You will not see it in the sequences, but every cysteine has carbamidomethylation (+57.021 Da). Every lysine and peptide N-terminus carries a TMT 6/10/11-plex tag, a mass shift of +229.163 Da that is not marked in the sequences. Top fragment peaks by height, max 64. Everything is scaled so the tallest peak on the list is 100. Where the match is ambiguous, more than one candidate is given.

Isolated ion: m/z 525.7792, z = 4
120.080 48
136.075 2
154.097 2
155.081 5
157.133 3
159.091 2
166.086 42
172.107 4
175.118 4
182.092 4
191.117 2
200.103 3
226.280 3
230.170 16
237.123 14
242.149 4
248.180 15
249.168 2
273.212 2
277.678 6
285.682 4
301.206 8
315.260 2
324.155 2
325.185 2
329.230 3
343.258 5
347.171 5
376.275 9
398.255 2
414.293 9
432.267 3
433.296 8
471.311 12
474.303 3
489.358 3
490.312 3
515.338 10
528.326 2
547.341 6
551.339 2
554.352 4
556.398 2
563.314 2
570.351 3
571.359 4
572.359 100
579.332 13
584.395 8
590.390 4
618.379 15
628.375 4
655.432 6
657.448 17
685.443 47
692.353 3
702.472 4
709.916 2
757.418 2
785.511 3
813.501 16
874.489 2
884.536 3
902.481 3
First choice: IFGAPPPSESMEGPSLVR (0.90)
Precursor error: -2.2 ppm; Intensity explained: 20%; Backbone bonds with an ion: 8 of 17; Protein: Activator of basal transcription 1 (ABT1, Q9ULW3); Species: Homo sapiens; Neutral mass: 2099.088 Da; Order not shown by the fragments: F2-G3, P5-M11, S15-V17
What each peak is:
120.080 48 imm. F
136.075 2 ?
154.097 2 ?
155.081 5 ?
157.133 3 ?
159.091 2 ?
166.086 42 ?
172.107 4 ?
175.118 4 y_1
182.092 4 ?
191.117 2 ?
200.103 3 ?
226.280 3 ?
230.170 16 intact tag
237.123 14 ?
242.149 4 ?
248.180 15 ?
249.168 2 ?
273.212 2 ?
277.678 6 ?
285.682 4 ?
301.206 8 ?
315.260 2 a_1
324.155 2 ?
325.185 2 ?
329.230 3 ?
343.258 5 b_1
347.171 5 ?
376.275 9 ?
398.255 2 ?
414.293 9 ?
432.267 3 ?
433.296 8 ?
471.311 12 ?
474.303 3 y_4
489.358 3 ?
490.312 3 ?
515.338 10 ?
528.326 2 ?
547.341 6 b_3
551.339 2 ?
554.352 4 ?
556.398 2 ?
563.314 2 ?
570.351 3 ?
571.359 4 y_5
572.359 100 ?
579.332 13 ?
584.395 8 ?
590.390 4 ?
618.379 15 b_4
628.375 4 y_6
655.432 6 ?
657.448 17 ?
685.443 47 ?
692.353 3 ?
702.472 4 ?
709.916 2 ?
757.418 2 y_7
785.511 3 ?
813.501 16 ?
874.489 2 ?
884.536 3 ?
902.481 3 ?

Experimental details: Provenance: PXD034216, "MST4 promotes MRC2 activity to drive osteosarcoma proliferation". In terms of species, the sample is from Homo sapiens. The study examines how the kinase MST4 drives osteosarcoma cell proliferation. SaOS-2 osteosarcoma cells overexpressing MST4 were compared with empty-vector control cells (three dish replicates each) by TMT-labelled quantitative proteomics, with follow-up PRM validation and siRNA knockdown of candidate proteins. Conditions of this sample: strain: SaOS-2; material: osteosarcoma cells; tmt mix: MST4 overexpression and empty vector control, three replicates each. Cleavage enzyme: trypsin. Acquisition: HCD on Orbitrap Fusion.